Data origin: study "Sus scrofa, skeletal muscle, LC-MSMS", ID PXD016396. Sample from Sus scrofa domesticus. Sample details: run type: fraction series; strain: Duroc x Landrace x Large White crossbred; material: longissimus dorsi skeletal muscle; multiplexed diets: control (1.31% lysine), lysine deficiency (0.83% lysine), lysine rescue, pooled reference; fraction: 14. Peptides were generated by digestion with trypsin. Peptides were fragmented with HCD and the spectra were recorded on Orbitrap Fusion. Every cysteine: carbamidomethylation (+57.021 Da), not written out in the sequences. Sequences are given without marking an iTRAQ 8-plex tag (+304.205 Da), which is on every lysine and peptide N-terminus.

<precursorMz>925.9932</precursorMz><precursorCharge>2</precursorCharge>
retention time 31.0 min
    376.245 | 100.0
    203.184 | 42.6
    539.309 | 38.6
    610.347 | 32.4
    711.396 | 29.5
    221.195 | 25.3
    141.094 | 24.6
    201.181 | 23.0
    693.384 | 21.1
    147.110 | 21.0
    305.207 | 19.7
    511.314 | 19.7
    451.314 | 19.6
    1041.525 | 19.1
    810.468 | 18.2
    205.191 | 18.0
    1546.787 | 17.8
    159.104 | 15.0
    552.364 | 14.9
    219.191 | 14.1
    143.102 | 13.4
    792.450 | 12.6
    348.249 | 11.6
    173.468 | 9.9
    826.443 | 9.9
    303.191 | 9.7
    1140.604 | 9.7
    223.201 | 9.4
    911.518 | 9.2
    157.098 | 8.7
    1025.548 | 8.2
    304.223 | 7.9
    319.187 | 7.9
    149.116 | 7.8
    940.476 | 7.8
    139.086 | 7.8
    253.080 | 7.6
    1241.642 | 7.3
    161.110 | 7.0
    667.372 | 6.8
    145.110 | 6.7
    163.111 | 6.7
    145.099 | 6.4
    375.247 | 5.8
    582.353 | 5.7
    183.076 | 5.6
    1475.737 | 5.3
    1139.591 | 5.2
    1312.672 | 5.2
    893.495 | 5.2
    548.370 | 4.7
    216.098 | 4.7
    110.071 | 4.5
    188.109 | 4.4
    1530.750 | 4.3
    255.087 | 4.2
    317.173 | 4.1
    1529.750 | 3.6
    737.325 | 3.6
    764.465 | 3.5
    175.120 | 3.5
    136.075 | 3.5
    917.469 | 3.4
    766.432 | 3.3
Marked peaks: 451.314 y1 | 552.364 y2 | 826.443 y4 | 940.476 y5 | 1041.525 y6 | 1140.604 y7 | 1241.642 y8 | 1312.672 y9 | 1475.737 y10 | 376.245 b1 | 539.309 b2 | 610.347 b3 | 711.396 b4 | 810.468 b5 | 911.518 b6 | 1025.548 b7 | 1139.591 b8 | 693.384 b4-H2O | 792.450 b5-H2O | 893.495 b6-H2O | 348.249 a1 | 511.314 a2 | 582.353 a3 | 917.469 prec-NH3(2+) | 216.098 internal TN | 136.075 Imm-Y
Sequences that fit:
1. AYATVTNNCTK (confident)
Chemical formula: C65[13C]14H131N21[15N]2O25S; Calculated mass: 1849.9818 Da; Matched intensity: 52%; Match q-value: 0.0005; Precursor neutral mass: 1849.972 Da